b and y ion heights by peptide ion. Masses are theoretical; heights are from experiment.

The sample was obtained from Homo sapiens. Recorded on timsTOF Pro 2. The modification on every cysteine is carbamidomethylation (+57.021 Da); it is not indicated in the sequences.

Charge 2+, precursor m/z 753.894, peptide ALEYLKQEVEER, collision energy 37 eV
BEGIN PEAKS
{304.162, 21} [y2]
{314.171, 44} [b3]
{477.234, 46} [b4]
{532.273, 22} [y4]
{590.318, 34} [b5]
{661.315, 20} [y5]
{718.413, 22} [b6]
{789.374, 93} [y6]
{846.472, 9} [b7]
{917.469, 100} [y7]
{975.515, 9} [b8]
{1030.553, 9} [y8]
{1074.583, 44} [b9]
{1193.616, 35} [y9]
{1203.626, 32} [b10]
{1322.659, 35} [y10]
END PEAKS

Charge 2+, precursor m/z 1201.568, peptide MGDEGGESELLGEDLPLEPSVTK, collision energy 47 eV
BEGIN PEAKS
{531.314, 34} [y5]
{660.356, 15} [y6]
{676.224, 15} [b7]
{773.440, 97} [y7]
{870.493, 66} [y8]
{892.299, 54} [b9]
{1098.604, 15} [y10]
{1118.467, 100} [b11]
{1284.668, 51} [y12]
{1397.752, 15} [y13]
{1419.558, 15} [b14]
{1510.836, 14} [y14]
END PEAKS

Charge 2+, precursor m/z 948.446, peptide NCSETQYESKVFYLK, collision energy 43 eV
BEGIN PEAKS
{260.197, 28} [y2]
{275.081, 43} [b2]
{362.113, 100} [b3]
{423.260, 46} [y3]
{491.155, 24} [b4]
{570.329, 63} [y4]
{669.397, 87} [y5]
{720.262, 41} [b6]
{797.492, 91} [y6]
{883.325, 46} [b7]
{884.524, 50} [y7]
{1012.368, 20} [b8]
{1013.567, 19} [y8]
{1176.630, 20} [y9]
{1227.495, 78} [b10]
{1304.688, 80} [y10]
{1326.563, 43} [b11]
{1405.736, 81} [y11]
{1621.811, 24} [y13]
{1636.695, 20} [b13]
END PEAKS

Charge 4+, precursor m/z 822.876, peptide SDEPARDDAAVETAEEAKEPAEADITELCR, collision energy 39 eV
BEGIN PEAKS
{335.150, 28} [y2]
{396.208, 54} [y6++]
{448.234, 42} [y3]
{479.199, 100} [b9++]
{514.718, 28} [b10++]
{564.252, 86} [b11++]
{577.276, 68} [y4]
{637.806, 53} [y11++]
{656.300, 75} [b6]
{678.324, 64} [y5]
{679.297, 44} [b13++]
{791.408, 56} [y6]
{801.893, 51} [y14++]
{906.435, 12} [y7]
{930.936, 95} [y16++]
{957.391, 38} [b9]
{966.454, 57} [y17++]
{977.472, 53} [y8]
{1007.945, 30} [b19++]
{1028.428, 38} [b10]
{1081.500, 25} [y19++]
{1091.990, 58} [b21++]
{1127.496, 98} [b11]
{1249.544, 44} [b24++]
{1256.539, 54} [b12]
{1274.604, 53} [y11]
{1403.647, 68} [y12]
{1428.624, 16} [b14]
END PEAKS

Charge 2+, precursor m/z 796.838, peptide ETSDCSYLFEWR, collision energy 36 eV
BEGIN PEAKS
{318.130, 12} [b3]
{361.198, 45} [y2]
{433.157, 21} [b4]
{490.241, 83} [y3]
{593.187, 38} [b5]
{637.309, 100} [y4]
{680.219, 27} [b6]
{750.393, 82} [y5]
{843.283, 6} [b7]
{913.457, 52} [y6]
{956.367, 27} [b8]
{1000.489, 20} [y7]
{1103.435, 12} [b9]
{1160.519, 7} [y8]
{1275.546, 6} [y9]
{1362.578, 30} [y10]
END PEAKS

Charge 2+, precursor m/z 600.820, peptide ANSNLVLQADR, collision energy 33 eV
BEGIN PEAKS
{273.119, 24} [b3]
{290.146, 24} [y2]
{361.183, 22} [y3]
{387.162, 6} [b4]
{489.242, 90} [y4]
{500.246, 19} [b5]
{599.315, 9} [b6]
{602.326, 54} [y5]
{701.394, 100} [y6]
{712.399, 14} [b7]
{814.478, 30} [y7]
{928.521, 22} [y8]
{1015.553, 84} [y9]
{1026.521, 4} [b10]
END PEAKS

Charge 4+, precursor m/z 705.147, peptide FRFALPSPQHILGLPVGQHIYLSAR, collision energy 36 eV
BEGIN PEAKS
{304.177, 33} [b2]
{333.188, 36} [y3]
{430.243, 48} [y7++]
{446.272, 7} [y4]
{451.245, 25} [b3]
{522.282, 33} [b4]
{522.783, 46} [y9++]
{522.785, 45} [b9++]
{572.317, 45} [y10++]
{591.314, 34} [b10++]
{609.336, 100} [y5]
{620.844, 39} [y11++]
{635.366, 34} [b5]
{647.856, 16} [b11++]
{677.385, 16} [y12++]
{704.398, 25} [b12++]
{705.896, 61} [y13++]
{722.420, 61} [y6]
{732.419, 31} [b6]
{732.909, 17} [b13++]
{762.438, 7} [y14++]
{789.451, 17} [b14++]
{818.980, 30} [y15++]
{819.451, 84} [b7]
{837.978, 7} [b15++]
{859.478, 44} [y7]
{887.510, 19} [y16++]
{887.512, 49} [b16++]
{987.537, 9} [y8]
{1044.558, 34} [y9]
{1044.562, 39} [b9]
{1143.627, 23} [y10]
{1181.621, 43} [b10]
{1240.680, 27} [y11]
{1353.764, 7} [y12]
{1523.869, 7} [y14]
{1636.953, 27} [y15]
END PEAKS

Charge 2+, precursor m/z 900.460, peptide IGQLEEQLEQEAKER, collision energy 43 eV
BEGIN PEAKS
{412.255, 42} [b4]
{432.257, 44} [y3]
{503.294, 59} [y4]
{541.298, 100} [b5]
{632.336, 62} [y5]
{670.341, 47} [b6]
{760.395, 13} [y6]
{798.399, 49} [b7]
{889.437, 25} [y7]
{911.483, 10} [b8]
{1002.521, 61} [y8]
{1130.580, 34} [y9]
{1168.584, 12} [b10]
{1259.623, 11} [y10]
{1368.664, 23} [b12]
{1388.665, 20} [y11]
{1625.802, 91} [b14]
END PEAKS

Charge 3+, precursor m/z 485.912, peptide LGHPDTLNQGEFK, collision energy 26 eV
BEGIN PEAKS
{294.181, 34} [y2]
{308.172, 17} [b3]
{405.224, 14} [b4]
{480.245, 38} [y4]
{520.251, 19} [b5]
{608.304, 32} [y5]
{621.299, 100} [b6]
{671.823, 25} [y12++]
{722.347, 32} [y6]
{734.383, 25} [b7]
{1033.506, 9} [b10]
END PEAKS

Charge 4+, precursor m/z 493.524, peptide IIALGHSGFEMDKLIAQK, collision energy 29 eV
BEGIN PEAKS
{298.213, 85} [b3]
{346.208, 72} [y3]
{350.739, 66} [y6++]
{459.293, 43} [y4]
{572.377, 37} [y5]
{640.339, 52} [y11++]
{700.356, 74} [b13++]
{780.896, 100} [y14++]
{815.499, 48} [y7]
{946.539, 20} [y8]
{1279.672, 72} [y11]
END PEAKS

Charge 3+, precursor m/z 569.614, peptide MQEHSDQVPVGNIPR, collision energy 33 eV
BEGIN PEAKS
{556.320, 100} [y5]
{613.240, 12} [b5]
{655.389, 51} [y6]
{728.267, 35} [b6]
{752.441, 13} [y7]
{856.325, 71} [b7]
END PEAKS

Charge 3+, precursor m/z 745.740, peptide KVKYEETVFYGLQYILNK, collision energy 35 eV
BEGIN PEAKS
{261.156, 42} [y2]
{356.266, 33} [b3]
{374.240, 38} [y3]
{389.211, 33} [b6++]
{389.727, 32} [y6++]
{439.735, 46} [b7++]
{446.269, 27} [y7++]
{487.324, 26} [y4]
{489.269, 18} [b8++]
{556.311, 31} [y9++]
{562.803, 18} [b9++]
{629.845, 20} [y10++]
{644.335, 30} [b10++]
{648.372, 44} [b5]
{650.387, 48} [y5]
{679.379, 24} [y11++]
{729.387, 48} [b12++]
{777.414, 25} [b6]
{778.446, 9} [y6]
{794.424, 46} [y13++]
{891.530, 33} [y7]
{940.477, 18} [y15++]
{948.551, 100} [y8]
{977.530, 8} [b8]
{1111.615, 50} [y9]
{1124.599, 17} [b9]
{1258.683, 50} [y10]
{1287.662, 38} [b10]
{1344.683, 31} [b11]
{1457.767, 42} [b12]
END PEAKS